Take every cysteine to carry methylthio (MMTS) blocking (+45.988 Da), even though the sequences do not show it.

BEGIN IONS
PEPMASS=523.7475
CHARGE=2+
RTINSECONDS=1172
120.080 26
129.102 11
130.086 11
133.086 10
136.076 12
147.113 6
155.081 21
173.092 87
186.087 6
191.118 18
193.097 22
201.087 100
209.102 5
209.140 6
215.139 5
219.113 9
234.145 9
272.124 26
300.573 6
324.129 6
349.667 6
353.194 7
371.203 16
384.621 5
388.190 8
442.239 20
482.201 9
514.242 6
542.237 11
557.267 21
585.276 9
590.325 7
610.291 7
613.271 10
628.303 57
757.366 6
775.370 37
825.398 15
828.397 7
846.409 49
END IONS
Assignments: 147.113 y1 +K, 234.145 y2 +S, 371.203 y3 +H, 442.239 y4 +A, 557.267 y5 +D, 628.303 y6 +A, 775.370 y7 +F, 388.190 y7^2, 846.409 y8 +A, 201.087 b2 +AE, 272.124 b3 +A, 129.102 y1-H2O, 130.086 y1-NH3, 353.194 y3-H2O, 610.291 y6-H2O, 757.366 y7-H2O, 828.397 y8-H2O, 173.092 a2, 191.118 int(AF-CO), 209.102 int(AH), 219.113 int(AF), 324.129 int(DAH), 120.080 immonium F
Best candidate: AEAFADAHSK, 0.99
Modifications: none
Elemental formula: C45H67N13O16
Calculated monoisotopic mass: 1045.4829 Da
Error: -2.3 ppm
Bonds covered: 8 of 9
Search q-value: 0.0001

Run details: This sample is of Marchantia polymorpha origin. Cleaved with trypsin. Which instrument and fragmentation? Orbitrap Exploris 480 and HCD.